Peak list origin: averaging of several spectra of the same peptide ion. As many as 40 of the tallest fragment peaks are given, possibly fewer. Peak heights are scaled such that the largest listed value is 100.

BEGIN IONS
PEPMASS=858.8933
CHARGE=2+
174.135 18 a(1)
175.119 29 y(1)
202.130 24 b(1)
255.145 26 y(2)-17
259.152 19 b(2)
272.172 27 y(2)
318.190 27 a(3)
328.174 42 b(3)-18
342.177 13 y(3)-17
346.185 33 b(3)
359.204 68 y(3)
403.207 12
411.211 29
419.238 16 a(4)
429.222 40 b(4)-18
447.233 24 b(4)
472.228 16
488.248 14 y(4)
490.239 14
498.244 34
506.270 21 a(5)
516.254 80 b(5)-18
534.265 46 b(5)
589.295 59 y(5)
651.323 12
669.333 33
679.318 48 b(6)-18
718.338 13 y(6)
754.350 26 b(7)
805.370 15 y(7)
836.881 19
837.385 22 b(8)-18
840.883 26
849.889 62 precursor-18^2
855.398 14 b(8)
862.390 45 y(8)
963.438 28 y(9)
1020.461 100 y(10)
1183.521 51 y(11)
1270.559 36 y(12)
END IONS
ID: (itraq4)-GGSTSYGTGSETESPR (prob. 99%)
Modified residues: an iTRAQ 4-plex tag on the N-terminus | Formula: C66[13C]3H109N20[15N]O30 | Calculated monoisotopic mass: 1715.7720 Da | Matched intensity: 85% | Bond coverage: 15 of 15 | Stretches of unproven order: none

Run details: The origin of the sample is Plasmodium falciparum. For these spectra the fragmentation method was HCD.